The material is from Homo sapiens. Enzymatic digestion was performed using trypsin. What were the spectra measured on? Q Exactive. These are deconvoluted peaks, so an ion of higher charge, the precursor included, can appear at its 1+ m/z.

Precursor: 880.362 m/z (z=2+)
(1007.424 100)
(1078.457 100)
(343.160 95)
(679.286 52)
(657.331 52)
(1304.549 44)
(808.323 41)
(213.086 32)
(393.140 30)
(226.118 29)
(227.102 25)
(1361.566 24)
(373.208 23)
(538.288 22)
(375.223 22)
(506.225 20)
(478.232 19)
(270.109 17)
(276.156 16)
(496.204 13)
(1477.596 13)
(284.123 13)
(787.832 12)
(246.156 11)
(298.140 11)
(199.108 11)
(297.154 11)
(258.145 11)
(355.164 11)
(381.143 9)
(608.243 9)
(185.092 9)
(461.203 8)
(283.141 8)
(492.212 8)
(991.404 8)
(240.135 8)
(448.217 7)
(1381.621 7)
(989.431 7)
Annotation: 448.217 y4 | 608.243 y5 | 679.286 y6 | 808.323 y7 | 1007.424 y9 | 1078.457 y10 | 1304.549 y12 | 1361.566 y13 | 284.123 b3 | 381.143 b4-H2O | 185.092 int. DP-CO | 199.108 int. PE-CO | 213.086 int. DP | 227.102 int. PE | 270.109 int. PDG | 298.140 int. PEA | 496.204 int. PDGPE
Potential peptides: {"ADPDGPEAQAEAC(+57.02)SGER": "99%"}
Formula: C68H106N22O31S
Matched intensity: 54%
Source protein: H/ACA ribonucleoprotein complex subunit 2 (NHP2, Q9NX24)
Organism: Homo sapiens
Neutral mass: 1758.709 Da